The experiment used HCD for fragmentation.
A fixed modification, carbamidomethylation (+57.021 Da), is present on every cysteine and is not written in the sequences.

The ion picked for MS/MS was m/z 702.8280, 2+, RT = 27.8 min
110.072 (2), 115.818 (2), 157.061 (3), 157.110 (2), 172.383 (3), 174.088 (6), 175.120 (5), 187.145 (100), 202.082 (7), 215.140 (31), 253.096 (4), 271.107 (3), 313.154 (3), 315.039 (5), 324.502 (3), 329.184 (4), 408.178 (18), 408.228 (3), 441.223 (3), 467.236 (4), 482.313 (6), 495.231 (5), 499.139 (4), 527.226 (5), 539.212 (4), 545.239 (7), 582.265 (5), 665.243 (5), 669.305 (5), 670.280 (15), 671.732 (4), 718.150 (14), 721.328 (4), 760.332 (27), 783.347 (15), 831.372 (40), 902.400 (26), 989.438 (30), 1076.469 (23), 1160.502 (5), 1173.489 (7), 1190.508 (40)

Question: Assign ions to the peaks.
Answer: 408.178 (y3 +PEY), 545.239 (y4 +H), 760.332 (y6 +SQ), 831.372 (y7 +A), 902.400 (y8 +A), 989.438 (y9 +S), 1076.469 (y10 +S), 1190.508 (y11 +N), 215.140 (b2 +TL), 329.184 (b3 +N), 527.226 (y4-H2O), 1173.489 (y11-NH3), 187.145 (a2), 174.088 (int. NS-CO), 202.082 (int. NS), 110.072 (Imm-H)

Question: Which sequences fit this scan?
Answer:
- TLNSSAASQHPEY: 0.99

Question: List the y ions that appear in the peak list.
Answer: y3, y4, y6, y7, y8, y9, y10 and y11.

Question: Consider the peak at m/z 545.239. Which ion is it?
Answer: m/z 545.239 is labelled y4, which refers to the last 4 residues (HPEY), charge 1+.

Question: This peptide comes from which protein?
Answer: Nocturnin (NOCT, Q9UK39), residues 81 to 93.